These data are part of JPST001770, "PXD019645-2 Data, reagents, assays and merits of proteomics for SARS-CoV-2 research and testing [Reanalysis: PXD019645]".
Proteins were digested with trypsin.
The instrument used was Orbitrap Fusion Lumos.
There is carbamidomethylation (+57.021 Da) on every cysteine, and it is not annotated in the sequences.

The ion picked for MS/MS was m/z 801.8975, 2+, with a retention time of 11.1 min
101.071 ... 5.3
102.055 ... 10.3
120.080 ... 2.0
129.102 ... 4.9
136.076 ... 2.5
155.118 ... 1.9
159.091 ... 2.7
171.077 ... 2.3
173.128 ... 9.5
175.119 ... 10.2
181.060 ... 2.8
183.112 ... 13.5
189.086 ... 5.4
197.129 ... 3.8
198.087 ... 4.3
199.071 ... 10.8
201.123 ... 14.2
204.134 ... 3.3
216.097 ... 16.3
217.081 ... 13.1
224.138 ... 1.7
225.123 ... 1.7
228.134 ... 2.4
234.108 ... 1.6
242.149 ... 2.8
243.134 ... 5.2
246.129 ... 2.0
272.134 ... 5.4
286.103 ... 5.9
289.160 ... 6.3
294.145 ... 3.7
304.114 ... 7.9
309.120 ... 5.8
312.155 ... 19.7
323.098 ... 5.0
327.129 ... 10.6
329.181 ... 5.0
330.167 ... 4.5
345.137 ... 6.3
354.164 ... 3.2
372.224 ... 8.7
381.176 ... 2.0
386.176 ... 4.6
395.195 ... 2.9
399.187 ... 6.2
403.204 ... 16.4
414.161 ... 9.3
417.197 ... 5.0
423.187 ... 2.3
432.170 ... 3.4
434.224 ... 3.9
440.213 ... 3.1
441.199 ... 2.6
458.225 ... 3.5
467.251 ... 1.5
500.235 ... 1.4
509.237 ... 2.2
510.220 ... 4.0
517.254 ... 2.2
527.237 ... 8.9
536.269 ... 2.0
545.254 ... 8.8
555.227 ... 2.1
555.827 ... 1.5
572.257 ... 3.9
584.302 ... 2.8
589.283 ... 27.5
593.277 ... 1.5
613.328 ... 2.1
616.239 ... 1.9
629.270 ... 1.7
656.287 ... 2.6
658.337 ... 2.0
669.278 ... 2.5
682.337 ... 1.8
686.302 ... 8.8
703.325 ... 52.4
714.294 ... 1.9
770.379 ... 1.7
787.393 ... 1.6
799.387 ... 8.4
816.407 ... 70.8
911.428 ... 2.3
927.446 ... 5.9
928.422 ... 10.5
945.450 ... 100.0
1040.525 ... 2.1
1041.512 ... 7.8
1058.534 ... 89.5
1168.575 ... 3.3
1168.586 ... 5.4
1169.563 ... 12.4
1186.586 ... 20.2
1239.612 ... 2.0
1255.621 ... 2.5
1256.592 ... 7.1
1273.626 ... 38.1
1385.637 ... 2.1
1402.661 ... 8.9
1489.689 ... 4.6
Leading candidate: LSESQLELNWNNR
Est. probability: 99%
Modified residues: none; Theoretical neutral mass: 1601.7798 Da; Precursor mass error: +0.4 ppm; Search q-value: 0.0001; Residues the ladder does not order: none
Identified fragments:
Q immonium: 101.071
E immonium: 102.055
W immonium: 159.091
a2: 173.128
y1: 175.119
b2-H2O: 183.112
internal SE-CO: 189.086
internal SQ-H2O: 198.087
internal SE-H2O: 199.071
b2: 201.123
internal SQ: 216.097
internal SE: 217.081
internal LE-H2O: 225.123
internal LN: 228.134
internal QL: 242.149
internal LE: 243.134
y2-NH3: 272.134
internal SES-H2O: 286.103
y2: 289.160
internal SES: 304.114
b3-H2O: 312.155
internal ESQ-H2O: 327.129
internal SQL: 329.181
b3: 330.167
internal ESQ: 345.137
y3-NH3: 386.176
b4-H2O: 399.187
y3: 403.204
b4: 417.197
internal SESQ: 432.170
internal ESQL: 458.225
b5: 545.254
y4-NH3: 572.257
y4: 589.283
b6: 658.337
y5-NH3: 686.302
y5: 703.325
y6-NH3: 799.387
y6: 816.407
y7-H2O: 927.446
y7-NH3: 928.422
y7: 945.450
y8-H2O: 1040.525
y8-NH3: 1041.512
y8: 1058.534
y9-H2O: 1168.586
y9-NH3: 1169.563
y9: 1186.586
y10-H2O: 1255.621
y10-NH3: 1256.592
y10: 1273.626
y11-NH3: 1385.637
y11: 1402.661
y12: 1489.689